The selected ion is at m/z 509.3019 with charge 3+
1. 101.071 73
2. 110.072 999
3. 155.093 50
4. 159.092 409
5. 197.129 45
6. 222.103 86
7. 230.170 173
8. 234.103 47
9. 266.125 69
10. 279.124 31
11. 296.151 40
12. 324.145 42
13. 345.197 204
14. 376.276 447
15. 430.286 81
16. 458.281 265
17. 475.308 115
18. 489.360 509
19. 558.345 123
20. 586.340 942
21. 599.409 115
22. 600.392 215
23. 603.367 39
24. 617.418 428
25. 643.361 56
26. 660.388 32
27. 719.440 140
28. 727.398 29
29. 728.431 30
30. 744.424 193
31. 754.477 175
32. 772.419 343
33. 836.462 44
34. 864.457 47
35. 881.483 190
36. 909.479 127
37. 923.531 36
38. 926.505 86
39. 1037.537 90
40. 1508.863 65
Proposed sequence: [+229.1629]-DIQWHQIK[+229.1629] 99%
Monoisotopic mass: 1524.8818 Da | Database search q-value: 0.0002 | Protein's organism: Staphylococcus aureus | Stretches of unproven order: none
Interpreted peaks: immonium Q 101.07, immonium H 110.07, immonium W 159.09, tag ion 230.17, HQ internal 266.13, WH-CO internal 296.15, WH internal 324.15, b1 345.20, y1 376.28, a2 430.29, b2 458.28, y2 489.36, a3 558.35, b3 586.34, y3-H2O 599.41, y3-NH3 600.39, y3 617.42, a4 744.42, y4 754.48, b4 772.42, a5 881.48, b5 909.48, y5-NH3 923.53, b6 1037.54

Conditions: Sample source (organism): Staphylococcus aureus. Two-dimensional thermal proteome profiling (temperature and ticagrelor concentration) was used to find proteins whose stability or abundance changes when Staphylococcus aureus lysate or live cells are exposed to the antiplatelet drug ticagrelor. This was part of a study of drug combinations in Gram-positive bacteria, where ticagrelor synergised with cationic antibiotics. Sample conditions: tmt mix: ticagrelor doses and temperatures (2D thermal proteome profiling). Digested with trypsin. The measurements were made on Q Exactive.